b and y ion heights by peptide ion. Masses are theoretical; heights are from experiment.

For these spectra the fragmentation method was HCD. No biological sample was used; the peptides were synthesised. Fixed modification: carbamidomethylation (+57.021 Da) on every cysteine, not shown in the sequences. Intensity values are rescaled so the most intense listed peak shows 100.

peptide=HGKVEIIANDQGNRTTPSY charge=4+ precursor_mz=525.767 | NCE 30
{182.081, 100} y1
{195.088, 4} b2
{269.113, 20} y2
{276.150, 2} b5 2+
{323.183, 3} b3
{332.692, 30} b6 2+
{359.861, 3} b10 3+
{366.166, 55} y3
{389.235, 35} b7 2+
{421.554, 1} b12 3+
{422.251, 3} b4
{424.753, 22} b8 2+
{467.214, 2} y4
{481.775, 11} b9 2+
{511.602, 12} b14 3+
{539.288, 54} b10 2+
{545.285, 23} b15 3+
{551.294, 11} b5
{578.968, 23} b16 3+
{603.317, 10} b11 2+
{631.828, 1} b12 2+
{664.378, 21} b6
{766.900, 3} b14 2+
{777.462, 11} b7
{817.424, 5} b15 2+
{838.405, 4} y7
{848.499, 7} b8
{867.948, 15} b16 2+
{895.427, 12} y8
{962.542, 2} b9
{1077.569, 2} b10

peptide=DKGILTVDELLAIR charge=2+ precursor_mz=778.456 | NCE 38
{175.119, 40} y1
{244.129, 37} b2
{288.203, 8} y2
{301.151, 52} b3
{359.240, 15} y3
{414.235, 25} b4
{415.243, 3} y7 2+
{472.324, 10} y4
{527.319, 6} b5
{585.408, 23} y5
{628.366, 2} b6
{714.451, 58} y6
{720.943, 2} y13 2+
{829.478, 36} y7
{928.546, 37} y8
{1029.594, 88} y9
{1142.678, 100} y10
{1255.762, 14} y11
{1312.783, 47} y12

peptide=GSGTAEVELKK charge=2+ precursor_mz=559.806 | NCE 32
{145.061, 26} b2
{147.113, 26} y1
{202.082, 3} b3
{275.208, 30} y2
{303.130, 15} b4
{373.226, 1} y6 2+
{374.167, 5} b5
{388.292, 25} y3
{408.745, 17} y7 2+
{459.269, 18} y8 2+
{487.779, 42} y9 2+
{517.334, 26} y4
{531.295, 19} y10 2+
{602.278, 3} b7
{616.403, 45} y5
{731.321, 2} b8
{745.445, 67} y6
{816.483, 100} y7
{844.405, 1} b9
{917.530, 19} y8
{974.552, 41} y9

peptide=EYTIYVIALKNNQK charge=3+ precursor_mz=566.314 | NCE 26
{147.113, 1} y1
{293.113, 4} b2
{408.240, 4} y7 2+
{464.782, 12} y8 2+
{503.257, 3} y4
{514.317, 20} y9 2+
{595.848, 100} y10 2+
{631.352, 3} y5
{652.390, 22} y11 2+
{702.914, 28} y12 2+
{744.436, 2} y6
{784.446, 1} y13 2+
{815.473, 4} y7
{928.557, 3} y8

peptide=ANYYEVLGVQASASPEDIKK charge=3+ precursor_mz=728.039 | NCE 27
{147.113, 5} y1
{186.087, 81} b2
{275.208, 7} y2
{349.151, 39} b3
{365.211, 2} y6 2+
{388.292, 6} y3
{408.727, 3} y7 2+
{444.245, 1} y8 2+
{487.761, 2} y9 2+
{503.319, 3} y4
{512.214, 5} b4
{523.280, 3} y10 2+
{587.309, 9} y11 2+
{636.843, 7} y12 2+
{641.257, 6} b5
{665.354, 45} y13 2+
{721.896, 53} y14 2+
{729.414, 22} y6
{740.325, 6} b6
{771.430, 52} y15 2+
{816.446, 20} y7
{835.952, 100} y16 2+
{853.409, 4} b7
{887.483, 15} y8
{910.430, 4} b8
{917.483, 94} y17 2+
{974.515, 25} y9
{999.015, 64} y18 2+
{1009.499, 3} b9
{1045.552, 27} y10
{1056.036, 4} y19 2+
{1173.611, 19} y11
{1272.679, 3} y12
{1329.701, 14} y13
{1442.785, 3} y14

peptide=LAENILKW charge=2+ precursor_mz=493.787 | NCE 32
{185.128, 77} b2
{205.097, 36} y1
{314.171, 10} b3
{333.192, 100} y2
{428.214, 55} b4
{437.245, 1} y7 2+
{446.276, 40} y3
{541.298, 31} b5
{559.360, 11} y4
{654.382, 3} b6
{673.403, 22} y5
{782.477, 3} b7
{802.446, 49} y6
{873.483, 59} y7

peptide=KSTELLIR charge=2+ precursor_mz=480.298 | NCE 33
{175.119, 22} y1
{216.134, 4} b2
{288.203, 4} y2
{401.287, 7} y3
{514.371, 18} y4
{643.414, 14} y5
{672.393, 3} b6
{744.461, 47} y6
{831.493, 100} y7

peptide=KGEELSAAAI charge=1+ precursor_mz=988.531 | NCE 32
{186.124, 4} b2
{315.166, 17} b3
{444.209, 30} b4
{557.293, 61} b5
{644.325, 38} b6
{715.362, 76} b7
{786.399, 100} b8
{857.436, 91} b9

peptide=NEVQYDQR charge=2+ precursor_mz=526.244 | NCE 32
{175.119, 15} y1
{244.093, 87} b2
{303.178, 97} y2
{343.161, 28} b3
{418.204, 16} y3
{581.268, 50} y4
{709.326, 95} y5
{808.395, 100} y6

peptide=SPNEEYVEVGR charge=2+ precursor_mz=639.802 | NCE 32
{175.119, 13} y1
{185.092, 51} b2
{232.140, 36} y2
{299.135, 15} b3
{331.209, 48} y3
{428.178, 30} b4
{460.251, 67} y4
{547.759, 1} y9 2+
{557.220, 17} b5
{559.320, 71} y5
{596.286, 47} y10 2+
{720.284, 4} b6
{722.383, 100} y6
{819.352, 2} b7
{851.426, 72} y7
{948.395, 1} b8
{980.468, 53} y8
{1094.511, 57} y9
{1104.484, 1} b10
{1191.564, 1} y10

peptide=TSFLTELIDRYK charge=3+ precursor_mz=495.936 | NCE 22
{189.087, 22} b2
{336.155, 2} b3
{404.240, 2} y6 2+
{466.277, 2} y3
{468.761, 1} y7 2+
{519.285, 14} y8 2+
{575.827, 25} y9 2+
{581.304, 2} y4
{649.361, 100} y10 2+
{692.877, 29} y11 2+
{694.388, 2} y5

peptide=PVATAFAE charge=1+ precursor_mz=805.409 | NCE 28
{148.060, 9} y1
{197.128, 21} b2
{219.098, 6} y2
{268.166, 62} b3
{366.166, 14} y3
{369.213, 66} b4
{437.203, 6} y4
{440.250, 100} b5
{538.251, 19} y5
{587.319, 67} b6
{609.288, 13} y6
{658.356, 23} b7

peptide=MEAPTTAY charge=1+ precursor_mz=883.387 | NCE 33
{182.081, 22} y1
{253.118, 16} y2
{261.090, 48} b2
{332.127, 52} b3
{354.166, 21} y3
{429.180, 6} b4
{455.214, 8} y4
{530.228, 4} b5
{552.266, 100} y5
{623.304, 21} y6
{631.276, 16} b6
{702.313, 12} b7